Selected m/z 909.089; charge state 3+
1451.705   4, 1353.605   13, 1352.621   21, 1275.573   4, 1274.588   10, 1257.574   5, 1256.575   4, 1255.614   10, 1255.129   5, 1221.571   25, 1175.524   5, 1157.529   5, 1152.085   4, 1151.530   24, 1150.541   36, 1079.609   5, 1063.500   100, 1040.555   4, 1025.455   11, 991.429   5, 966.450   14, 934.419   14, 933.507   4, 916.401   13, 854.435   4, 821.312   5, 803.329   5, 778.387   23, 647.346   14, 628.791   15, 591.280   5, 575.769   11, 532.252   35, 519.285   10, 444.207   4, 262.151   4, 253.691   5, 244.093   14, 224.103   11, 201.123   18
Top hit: SIDQFDDIGPSVVMASPGMMQSGLSR
Estimated probability: 0.99
PTMs: none; Chemical formula: C114H185N31O40S3; Share of listed intensity explained: 75%; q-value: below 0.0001; Precursor neutral mass: 2724.245 Da
Fragment ions: 1063.500: y10, 1150.541: y11, 532.252: y10++, 1221.571: y12, 778.387: y7, 1352.621: y13, 201.123: b2, 647.346: y6, 966.450: y9, 244.093: DQ internal, 934.419: b8, 916.401: b8-H2O, 575.769: y11++, 519.285: y5, 1274.588: b12, 591.280: b5, 1257.574: b12-NH3, 1175.524: b11, 803.329: b7-H2O, 991.429: b9, 1256.575: b12-H2O, 262.151: y2, 444.207: b4

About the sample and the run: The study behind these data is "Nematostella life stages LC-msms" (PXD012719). The material is from Nematostella vectensis. The peptides come from proteins digested with trypsin. Instrument and fragmentation method: Q Exactive, HCD.